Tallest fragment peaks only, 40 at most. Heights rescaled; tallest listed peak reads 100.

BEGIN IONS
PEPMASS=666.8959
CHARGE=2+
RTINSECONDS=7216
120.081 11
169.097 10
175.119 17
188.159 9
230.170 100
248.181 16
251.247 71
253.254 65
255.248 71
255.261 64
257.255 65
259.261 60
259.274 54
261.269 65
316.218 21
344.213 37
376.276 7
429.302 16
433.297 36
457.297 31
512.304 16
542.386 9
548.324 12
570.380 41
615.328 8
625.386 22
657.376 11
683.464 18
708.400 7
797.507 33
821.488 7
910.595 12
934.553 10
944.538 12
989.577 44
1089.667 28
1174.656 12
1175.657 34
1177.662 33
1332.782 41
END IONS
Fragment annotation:
y1: 175.12
y6: 708.40
y7: 821.49
y9: 989.58
b1: 344.21
b3: 512.30
b4: 625.39
b7: 944.54
a1: 316.22
precursor: 1332.78
imm(F): 120.08
intact tag: 230.17
Peptide: [TMT6plex]-NPAIFTAITR
Confidence in the match: very high, 99%
PTMs: a TMT 6/10/11-plex tag on the N-terminus
Calculated mass: 1331.7764 Da
Error: +0.6 ppm
Intensity explained: 27%
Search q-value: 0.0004
Residues the ladder does not order: P2-A3, F5-A7, I8-T9

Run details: Biological source: Mytilus galloprovincialis. Recorded for this sample: material: oocytes; multiplexed conditions: seawater control, DMSO 1.5 M, ethylene glycol 1.5 M, each cryoprotectant with flash freezing or monitored slow freezing; fraction: 8. Enzymatic digestion was performed using trypsin. For these measurements the instrument was LTQ Orbitrap Elite.